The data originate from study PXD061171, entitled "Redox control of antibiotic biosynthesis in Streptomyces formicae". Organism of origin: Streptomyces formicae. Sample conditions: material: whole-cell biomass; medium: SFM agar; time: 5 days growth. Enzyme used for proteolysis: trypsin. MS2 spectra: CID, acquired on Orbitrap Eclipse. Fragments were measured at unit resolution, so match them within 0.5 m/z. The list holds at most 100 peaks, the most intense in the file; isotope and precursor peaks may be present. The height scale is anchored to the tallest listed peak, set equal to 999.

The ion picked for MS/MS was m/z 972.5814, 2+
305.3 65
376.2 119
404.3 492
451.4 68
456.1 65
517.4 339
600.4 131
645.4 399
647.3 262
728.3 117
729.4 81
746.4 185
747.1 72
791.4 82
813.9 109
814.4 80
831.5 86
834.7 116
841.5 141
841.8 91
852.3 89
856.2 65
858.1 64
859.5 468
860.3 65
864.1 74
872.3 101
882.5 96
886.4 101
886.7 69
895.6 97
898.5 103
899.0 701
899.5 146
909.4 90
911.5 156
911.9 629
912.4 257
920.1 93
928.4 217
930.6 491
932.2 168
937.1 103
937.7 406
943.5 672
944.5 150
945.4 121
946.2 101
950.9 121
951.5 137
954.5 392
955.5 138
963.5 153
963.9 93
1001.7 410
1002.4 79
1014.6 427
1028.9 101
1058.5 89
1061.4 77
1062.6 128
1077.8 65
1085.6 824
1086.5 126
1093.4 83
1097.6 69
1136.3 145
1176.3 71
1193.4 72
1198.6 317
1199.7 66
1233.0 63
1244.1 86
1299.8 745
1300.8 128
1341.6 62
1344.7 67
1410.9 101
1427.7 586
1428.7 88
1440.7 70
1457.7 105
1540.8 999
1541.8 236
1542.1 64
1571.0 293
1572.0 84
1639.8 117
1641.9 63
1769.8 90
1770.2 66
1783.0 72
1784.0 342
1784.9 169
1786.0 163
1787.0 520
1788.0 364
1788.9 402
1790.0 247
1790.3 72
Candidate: [+304.2071]-VLQTLAAGGTQLIAQR 0.99
Modifications: a TMTpro tag on the N-terminus
Cleavages seen: 14 of 15
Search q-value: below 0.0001
Order taken from the database: G9-T10
Ions assigned: 376.2 (a1) | 404.3 (b1) | 517.4 (b2) | 600.4 (y5) | 645.4 (b3) | 728.3 (y6) | 746.4 (b4) | 831.5 (a5) | 841.5 (b5-18) | 859.5 (b5) | 860.3 (b5 iso1) | 886.4 (y8) | 930.6 (b6) | 943.5 (y9) | 944.5 (y9 iso1) | 963.5 (precursor-18^2+) | 1001.7 (b7) | 1014.6 (y10) | 1058.5 (b8) | 1085.6 (y11) | 1086.5 (y11 iso1) | 1097.6 (b9-18) | 1198.6 (y12) | 1299.8 (y13) | 1300.8 (y13 iso1) | 1344.7 (b11) | 1427.7 (y14) | 1428.7 (y14 iso1) | 1440.7 (b12-17) | 1457.7 (b12) | 1540.8 (y15) | 1541.8 (y15 iso1) | 1571.0 (b13) | 1572.0 (b13 iso1) | 1641.9 (b14) | 1770.2 (b15)